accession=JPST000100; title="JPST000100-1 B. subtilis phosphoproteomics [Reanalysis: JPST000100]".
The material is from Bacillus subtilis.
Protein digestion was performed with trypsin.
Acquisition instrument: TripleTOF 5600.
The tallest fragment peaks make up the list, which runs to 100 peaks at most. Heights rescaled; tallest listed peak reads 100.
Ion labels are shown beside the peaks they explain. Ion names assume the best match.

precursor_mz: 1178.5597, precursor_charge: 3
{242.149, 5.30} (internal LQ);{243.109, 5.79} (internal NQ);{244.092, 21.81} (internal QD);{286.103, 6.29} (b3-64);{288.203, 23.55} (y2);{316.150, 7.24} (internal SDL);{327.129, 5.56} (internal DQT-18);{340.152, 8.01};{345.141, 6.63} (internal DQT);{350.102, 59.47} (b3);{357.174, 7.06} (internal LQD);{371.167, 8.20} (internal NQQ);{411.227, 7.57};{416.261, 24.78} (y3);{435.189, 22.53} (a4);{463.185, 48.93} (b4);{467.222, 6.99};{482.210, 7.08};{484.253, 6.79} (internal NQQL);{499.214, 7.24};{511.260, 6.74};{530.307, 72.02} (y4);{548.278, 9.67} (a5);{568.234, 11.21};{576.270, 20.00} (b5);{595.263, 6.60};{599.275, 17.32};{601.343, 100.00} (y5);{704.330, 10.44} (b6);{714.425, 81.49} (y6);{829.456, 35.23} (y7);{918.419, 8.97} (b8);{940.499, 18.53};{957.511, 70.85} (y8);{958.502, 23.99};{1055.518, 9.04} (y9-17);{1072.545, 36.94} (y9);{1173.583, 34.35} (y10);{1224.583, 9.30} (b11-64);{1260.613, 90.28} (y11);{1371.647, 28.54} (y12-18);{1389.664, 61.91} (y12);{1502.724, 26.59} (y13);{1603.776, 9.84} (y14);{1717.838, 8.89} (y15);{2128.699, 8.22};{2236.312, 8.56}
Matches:
1. M[Oxidation]SDLLQDVNQQLDQTANTLESTDQDIANQIR | 99%
PTMs: oxidation on M1
Chemical formula: C143H237N43O59S
Matched intensity: 88%
Backbone bonds with an ion: 19 of 30
Source protein: Protein YukE (yukE, C0SP85)
Location: 66-96
Species: Bacillus subtilis
Observed mass: 3532.657 Da
Order not shown by the fragments: M1-D3, D7-V8, N9-A16, I30-R31